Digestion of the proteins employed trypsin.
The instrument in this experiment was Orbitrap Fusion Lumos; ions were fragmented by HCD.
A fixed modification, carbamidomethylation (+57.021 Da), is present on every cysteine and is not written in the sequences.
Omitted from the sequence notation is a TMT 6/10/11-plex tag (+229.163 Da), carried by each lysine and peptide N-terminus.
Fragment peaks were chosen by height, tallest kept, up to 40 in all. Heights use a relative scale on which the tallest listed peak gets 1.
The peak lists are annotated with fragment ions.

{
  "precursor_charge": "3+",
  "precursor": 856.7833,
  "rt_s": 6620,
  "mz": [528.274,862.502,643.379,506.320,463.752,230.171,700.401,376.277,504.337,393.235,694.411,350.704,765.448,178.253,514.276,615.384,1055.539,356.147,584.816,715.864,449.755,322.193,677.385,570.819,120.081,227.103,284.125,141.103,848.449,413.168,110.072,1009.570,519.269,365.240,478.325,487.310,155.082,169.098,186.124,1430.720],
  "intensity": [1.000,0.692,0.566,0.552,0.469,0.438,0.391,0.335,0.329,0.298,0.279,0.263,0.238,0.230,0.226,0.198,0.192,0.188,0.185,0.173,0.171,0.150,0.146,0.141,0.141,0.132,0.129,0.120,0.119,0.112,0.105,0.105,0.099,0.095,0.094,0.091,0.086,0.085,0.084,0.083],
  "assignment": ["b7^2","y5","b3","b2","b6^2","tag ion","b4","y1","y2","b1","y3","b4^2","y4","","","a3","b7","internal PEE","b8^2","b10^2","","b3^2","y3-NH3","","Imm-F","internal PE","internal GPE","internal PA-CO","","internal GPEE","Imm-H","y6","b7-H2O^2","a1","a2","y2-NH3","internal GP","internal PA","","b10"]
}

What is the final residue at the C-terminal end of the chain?
That is lysine (K).

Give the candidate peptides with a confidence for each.
YLHGPEEIFDEFPAW[Trp->Kynurenin]QK (confidence 90%)

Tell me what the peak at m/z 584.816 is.
Peak at m/z 584.816, assigned b8^2: the first 8 residues (YLHGPEEI), charge 2+.